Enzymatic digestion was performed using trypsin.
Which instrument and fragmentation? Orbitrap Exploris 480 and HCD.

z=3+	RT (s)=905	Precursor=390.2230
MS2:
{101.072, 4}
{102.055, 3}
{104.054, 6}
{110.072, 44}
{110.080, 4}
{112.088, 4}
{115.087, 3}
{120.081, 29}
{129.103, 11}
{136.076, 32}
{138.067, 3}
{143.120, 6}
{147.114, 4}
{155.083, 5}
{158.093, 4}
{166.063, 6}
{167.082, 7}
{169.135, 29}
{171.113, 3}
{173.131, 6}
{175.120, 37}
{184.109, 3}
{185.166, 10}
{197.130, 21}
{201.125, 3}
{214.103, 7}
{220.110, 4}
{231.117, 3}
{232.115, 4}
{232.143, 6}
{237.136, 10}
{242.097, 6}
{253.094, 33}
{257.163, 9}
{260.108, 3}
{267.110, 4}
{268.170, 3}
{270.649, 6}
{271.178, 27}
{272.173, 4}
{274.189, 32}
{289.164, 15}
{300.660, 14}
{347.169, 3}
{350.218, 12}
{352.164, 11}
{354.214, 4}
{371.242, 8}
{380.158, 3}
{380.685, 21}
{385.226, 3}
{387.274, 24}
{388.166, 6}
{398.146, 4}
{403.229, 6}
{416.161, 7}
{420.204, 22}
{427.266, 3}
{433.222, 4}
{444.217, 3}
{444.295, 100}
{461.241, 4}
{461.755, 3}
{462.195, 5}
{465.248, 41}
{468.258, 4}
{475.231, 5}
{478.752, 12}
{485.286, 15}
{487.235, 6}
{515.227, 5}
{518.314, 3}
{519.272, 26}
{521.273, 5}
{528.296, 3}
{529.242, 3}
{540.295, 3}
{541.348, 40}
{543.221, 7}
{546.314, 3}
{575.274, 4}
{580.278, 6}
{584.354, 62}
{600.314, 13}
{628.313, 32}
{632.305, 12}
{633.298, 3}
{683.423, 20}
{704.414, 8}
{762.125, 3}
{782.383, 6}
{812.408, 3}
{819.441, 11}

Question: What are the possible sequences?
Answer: IVHDYPGLVR (confident, 99%)

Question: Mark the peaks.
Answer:
110.072  imm. H
112.088  imm. R-17
136.076  imm. Y
143.120  int(GL-28)
155.083  int(PG)
158.093  y1-17
171.113  int(GL)
175.120  y1
185.166  a2
237.136  int(VH)
253.094  int(HD)
257.163  y2-17
271.178  y5^2+
274.189  y2
350.218  b3
352.164  int(VHD)
387.274  y3
416.161  int(HDY)
427.266  y4-17
444.295  y4
465.248  b4
478.752  y8^2+
515.227  int(VHDY)
541.348  y5
600.314  a5
628.313  b5
704.414  y6
782.383  b7
819.441  y7

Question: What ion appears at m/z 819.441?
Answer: The ion observed at m/z 819.441 is y7. It represents the last 7 residues (DYPGLVR), charge 1+.

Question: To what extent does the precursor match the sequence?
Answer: The calculated value is m/z 390.2206, and the resulting error is +6.1 ppm.